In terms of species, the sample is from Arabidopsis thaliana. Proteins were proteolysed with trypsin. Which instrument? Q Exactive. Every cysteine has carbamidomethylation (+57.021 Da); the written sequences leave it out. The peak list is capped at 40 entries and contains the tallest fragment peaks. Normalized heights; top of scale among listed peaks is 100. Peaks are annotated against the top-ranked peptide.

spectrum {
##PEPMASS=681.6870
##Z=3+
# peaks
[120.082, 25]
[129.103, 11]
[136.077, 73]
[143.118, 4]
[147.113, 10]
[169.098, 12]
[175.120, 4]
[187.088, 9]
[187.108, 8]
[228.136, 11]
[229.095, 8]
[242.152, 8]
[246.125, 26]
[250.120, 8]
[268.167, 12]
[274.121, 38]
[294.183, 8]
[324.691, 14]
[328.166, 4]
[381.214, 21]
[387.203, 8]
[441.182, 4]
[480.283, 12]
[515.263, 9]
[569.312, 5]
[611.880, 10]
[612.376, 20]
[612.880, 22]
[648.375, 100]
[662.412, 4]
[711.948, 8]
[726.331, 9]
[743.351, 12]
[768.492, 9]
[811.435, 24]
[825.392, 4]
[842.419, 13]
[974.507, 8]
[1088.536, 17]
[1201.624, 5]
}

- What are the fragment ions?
  y6 = 648.375, Y immonium = 136.077, b2 = 274.121, a2 = 246.125, F immonium = 120.082, y7 = 811.435, y3 = 381.214, y9 = 1088.536, y6^2+ = 324.691, b7 = 842.419, y4 = 480.283, internal PA = 169.098, internal PAV = 268.167, b6 = 743.351, internal LN = 228.136, y1-18 = 129.103, y1 = 147.113, b6-17 = 726.331, b4 = 515.263, b3 = 387.203, internal LQ = 242.152, y2 = 294.183, y8 = 974.507, internal VS = 187.108, internal NN = 229.095, y10 = 1201.624, b7-17 = 825.392

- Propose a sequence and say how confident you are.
  SWLQNNVLNYYPAVSFK, 0.99

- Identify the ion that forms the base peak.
  The ion at m/z 648.375 is y6, corresponding to the last 6 residues (PAVSFK), charge 1+.

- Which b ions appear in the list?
  b2, b3, b4, b6 and b7.